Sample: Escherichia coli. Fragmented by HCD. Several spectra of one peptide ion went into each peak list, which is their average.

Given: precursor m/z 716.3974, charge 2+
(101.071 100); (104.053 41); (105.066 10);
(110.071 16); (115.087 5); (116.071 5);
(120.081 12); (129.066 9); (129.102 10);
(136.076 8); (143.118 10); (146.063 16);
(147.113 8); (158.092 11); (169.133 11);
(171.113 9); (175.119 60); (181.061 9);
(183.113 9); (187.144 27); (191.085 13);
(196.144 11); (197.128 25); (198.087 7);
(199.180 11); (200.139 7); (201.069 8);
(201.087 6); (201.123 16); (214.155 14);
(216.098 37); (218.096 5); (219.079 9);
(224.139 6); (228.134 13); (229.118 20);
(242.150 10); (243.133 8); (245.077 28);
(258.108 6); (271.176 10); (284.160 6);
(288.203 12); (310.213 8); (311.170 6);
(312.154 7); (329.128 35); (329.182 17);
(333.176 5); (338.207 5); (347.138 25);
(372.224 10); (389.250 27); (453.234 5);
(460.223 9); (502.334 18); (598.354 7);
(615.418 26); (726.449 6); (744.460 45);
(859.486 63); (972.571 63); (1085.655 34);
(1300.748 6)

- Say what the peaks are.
  101.071 immonium Q, 859.486 y7, 972.571 y8, 175.119 y1, 744.460 y6, 104.053 immonium M, 216.098 internal-SQ, 329.128 b3-H2O, 1085.655 y9, 245.077 internal-DE, 389.250 y3, 615.418 y5, 347.138 b3, 229.118 internal-LD, 502.334 y4, 329.182 internal-SQL, 201.123 internal-LD-CO, 214.155 internal-QL-CO, 191.085 a2, 288.203 y2, 158.092 y1-NH3, 271.176 y2-NH3, 372.224 y3-NH3, 242.150 internal-QL, 219.079 b2, 460.223 b4, 201.069 b2-H2O, 243.133 internal-EL, 598.354 y10-H2O 2+, 198.087 internal-SQ-H2O, 726.449 y6-H2O, 311.170 internal-SQL-H2O, 1300.748 y11

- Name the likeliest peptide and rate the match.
  MSQLLDELITLR
Certainty: 99%

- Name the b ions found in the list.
  b2, b3 and b4.